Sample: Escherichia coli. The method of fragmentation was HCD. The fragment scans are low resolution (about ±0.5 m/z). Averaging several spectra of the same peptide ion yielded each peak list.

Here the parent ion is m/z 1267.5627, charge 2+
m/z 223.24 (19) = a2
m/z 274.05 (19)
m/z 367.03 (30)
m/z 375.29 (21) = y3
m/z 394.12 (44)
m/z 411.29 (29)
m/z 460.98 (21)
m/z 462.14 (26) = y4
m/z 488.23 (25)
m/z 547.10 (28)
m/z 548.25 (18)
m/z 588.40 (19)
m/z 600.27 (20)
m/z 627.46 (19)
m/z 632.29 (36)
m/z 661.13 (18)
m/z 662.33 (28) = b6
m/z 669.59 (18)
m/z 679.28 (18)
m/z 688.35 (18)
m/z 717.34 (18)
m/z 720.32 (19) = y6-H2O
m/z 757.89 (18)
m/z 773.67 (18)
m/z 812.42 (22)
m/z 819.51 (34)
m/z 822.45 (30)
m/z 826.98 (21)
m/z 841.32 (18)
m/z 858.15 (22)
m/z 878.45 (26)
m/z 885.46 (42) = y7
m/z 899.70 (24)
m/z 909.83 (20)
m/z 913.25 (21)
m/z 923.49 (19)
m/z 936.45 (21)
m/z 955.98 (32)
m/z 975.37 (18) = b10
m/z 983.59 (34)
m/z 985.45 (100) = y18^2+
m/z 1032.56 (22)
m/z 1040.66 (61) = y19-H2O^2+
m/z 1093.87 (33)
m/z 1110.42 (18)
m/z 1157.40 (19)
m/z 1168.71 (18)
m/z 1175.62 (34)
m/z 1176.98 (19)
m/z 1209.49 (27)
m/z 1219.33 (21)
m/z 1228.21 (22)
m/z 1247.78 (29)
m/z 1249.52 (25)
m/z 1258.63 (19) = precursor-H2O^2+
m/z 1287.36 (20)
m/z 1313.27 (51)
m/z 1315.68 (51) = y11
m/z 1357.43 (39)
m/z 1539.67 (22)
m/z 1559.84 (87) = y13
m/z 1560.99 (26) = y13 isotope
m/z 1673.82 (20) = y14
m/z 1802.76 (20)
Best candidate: YSGEQPAGANPFSLDDFEFSPMK
Conf.: highly likely, 90%
Molecular formula: C114H160N26O38S
Monoisotopic mass: 2533.1108 Da
Backbone bonds with an ion: 8 of 22
Source protein: DNA translocase FtsK (ftsK, P46889)